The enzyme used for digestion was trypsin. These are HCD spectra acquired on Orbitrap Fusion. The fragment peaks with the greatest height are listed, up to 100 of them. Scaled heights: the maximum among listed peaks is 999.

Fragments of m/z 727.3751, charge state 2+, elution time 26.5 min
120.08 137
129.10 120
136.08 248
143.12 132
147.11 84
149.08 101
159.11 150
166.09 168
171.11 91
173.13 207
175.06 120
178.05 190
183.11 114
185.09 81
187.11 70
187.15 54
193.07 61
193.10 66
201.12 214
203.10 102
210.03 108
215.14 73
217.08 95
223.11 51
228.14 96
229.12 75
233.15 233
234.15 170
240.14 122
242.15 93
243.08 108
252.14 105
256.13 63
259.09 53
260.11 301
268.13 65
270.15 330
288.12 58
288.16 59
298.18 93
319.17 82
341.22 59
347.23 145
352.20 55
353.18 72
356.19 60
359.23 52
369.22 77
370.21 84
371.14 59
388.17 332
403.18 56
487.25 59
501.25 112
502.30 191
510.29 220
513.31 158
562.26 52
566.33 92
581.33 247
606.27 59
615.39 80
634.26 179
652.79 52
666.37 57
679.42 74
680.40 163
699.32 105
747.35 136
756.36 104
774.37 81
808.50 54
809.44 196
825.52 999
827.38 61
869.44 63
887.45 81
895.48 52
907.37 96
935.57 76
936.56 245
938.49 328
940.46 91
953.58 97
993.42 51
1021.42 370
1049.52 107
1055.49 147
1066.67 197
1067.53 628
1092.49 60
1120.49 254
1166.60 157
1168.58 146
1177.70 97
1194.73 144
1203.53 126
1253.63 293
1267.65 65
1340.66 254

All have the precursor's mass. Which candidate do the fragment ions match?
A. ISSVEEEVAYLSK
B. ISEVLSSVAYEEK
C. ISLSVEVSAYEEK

A
The number of matched b and y ions is 14 for A, 4 for B and 4 for C.

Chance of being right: 99%
Labelled peaks:
129.10 → y1-H2O
136.08 → immonium Y
147.11 → y1
173.13 → a2
183.11 → b2-H2O
201.12 → b2
234.15 → y2
270.15 → b3-H2O
288.16 → b3
347.23 → y3
369.22 → b4-H2O
403.18 → int SSVE
510.29 → y4
581.33 → y5
680.40 → y6
809.44 → y7
938.49 → y8
1049.52 → y9-H2O
1067.53 → y9
1166.60 → y10
1253.63 → y11
1340.66 → y12